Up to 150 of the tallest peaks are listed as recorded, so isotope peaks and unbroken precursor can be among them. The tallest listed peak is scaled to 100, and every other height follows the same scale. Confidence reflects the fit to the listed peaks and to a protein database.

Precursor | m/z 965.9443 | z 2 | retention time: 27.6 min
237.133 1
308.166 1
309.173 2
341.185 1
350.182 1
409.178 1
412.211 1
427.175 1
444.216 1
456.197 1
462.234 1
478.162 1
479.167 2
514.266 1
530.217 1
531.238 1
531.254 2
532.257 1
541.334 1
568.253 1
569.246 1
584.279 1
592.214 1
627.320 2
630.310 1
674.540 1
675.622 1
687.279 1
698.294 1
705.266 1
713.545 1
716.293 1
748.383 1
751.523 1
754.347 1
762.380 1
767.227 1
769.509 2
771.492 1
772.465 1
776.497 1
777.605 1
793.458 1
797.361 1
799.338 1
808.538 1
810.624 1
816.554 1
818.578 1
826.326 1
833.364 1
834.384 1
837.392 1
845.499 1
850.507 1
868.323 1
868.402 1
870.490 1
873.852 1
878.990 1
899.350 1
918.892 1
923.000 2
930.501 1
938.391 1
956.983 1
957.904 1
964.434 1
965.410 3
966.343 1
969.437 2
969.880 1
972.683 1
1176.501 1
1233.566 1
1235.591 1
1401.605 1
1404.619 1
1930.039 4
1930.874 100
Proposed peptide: VHASGDMVNDFQVSPDGR
ID confidence: 0.60
Neutral mass: 1929.874 Da
Interpreted peaks:
  237.133 b2
  308.166 b3
  444.216 y4
  456.197 b9^2
  531.254 y5
  532.257 y5 M+1
  630.310 y6
  698.294 b7
  797.361 b8
  1233.566 y11
  1930.874 parent

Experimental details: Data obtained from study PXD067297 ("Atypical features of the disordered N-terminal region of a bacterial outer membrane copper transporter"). The sample was sourced from Caulobacter vibrioides NA1000. The sample: strain: NA1000; medium: PYE. The proteins had been digested by trypsin. Data acquired on timsTOF Pro.